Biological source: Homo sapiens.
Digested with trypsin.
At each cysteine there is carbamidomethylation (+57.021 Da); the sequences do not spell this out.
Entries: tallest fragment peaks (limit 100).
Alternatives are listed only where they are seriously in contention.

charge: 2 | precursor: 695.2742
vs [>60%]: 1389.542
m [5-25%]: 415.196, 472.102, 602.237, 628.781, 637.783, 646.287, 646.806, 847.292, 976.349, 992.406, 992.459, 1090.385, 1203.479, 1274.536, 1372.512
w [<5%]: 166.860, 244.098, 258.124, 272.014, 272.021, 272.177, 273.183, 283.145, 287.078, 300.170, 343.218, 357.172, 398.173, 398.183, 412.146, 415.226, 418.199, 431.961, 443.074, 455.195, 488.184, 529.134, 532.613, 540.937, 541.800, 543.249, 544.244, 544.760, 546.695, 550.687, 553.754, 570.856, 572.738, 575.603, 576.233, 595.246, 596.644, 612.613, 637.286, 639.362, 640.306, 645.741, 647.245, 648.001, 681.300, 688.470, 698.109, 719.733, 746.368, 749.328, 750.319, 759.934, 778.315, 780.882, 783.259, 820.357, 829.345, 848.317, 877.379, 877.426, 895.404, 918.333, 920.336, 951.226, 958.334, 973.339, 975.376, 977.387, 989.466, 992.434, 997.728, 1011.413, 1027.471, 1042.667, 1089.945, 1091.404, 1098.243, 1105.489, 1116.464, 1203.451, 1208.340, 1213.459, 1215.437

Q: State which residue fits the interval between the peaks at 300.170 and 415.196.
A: gap=115.026; residue=aspartate (D); residue mass=115.027

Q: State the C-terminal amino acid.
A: R, arginine.

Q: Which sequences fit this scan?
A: WLDGAS(+79.97)FDNER - very high, 99%

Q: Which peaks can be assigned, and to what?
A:
a(2)	272.177
b(2)	300.170
b(3)	415.196
y(3)	418.199
y(8)(2+)	488.184
b(5)	543.249
y(10)(2+)	602.237
p-H3PO4(2+)	646.287
y(6)-H3PO4	749.328
y(7)-H3PO4	820.357
y(6)	847.292
y(8)-H3PO4	877.379
y(7)	918.333
y(8)-NH3	958.334
y(8)	975.376
y(9)-H3PO4	992.406
y(9)	1090.385
y(10)-H3PO4	1105.489
y(10)	1203.479
b(10)	1215.437
p	1389.542

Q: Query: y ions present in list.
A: y3, y6, y7, y8, y9 and y10.

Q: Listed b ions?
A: b2, b3, b5 and b10.

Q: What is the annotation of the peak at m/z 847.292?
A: You are looking at y(6) at m/z 847.292, which corresponds to the last 6 residues (SFDNER), charge 1+.

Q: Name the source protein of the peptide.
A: E3 ubiquitin-protein ligase UBR5 (UBR5, O95071), residues 322 to 332.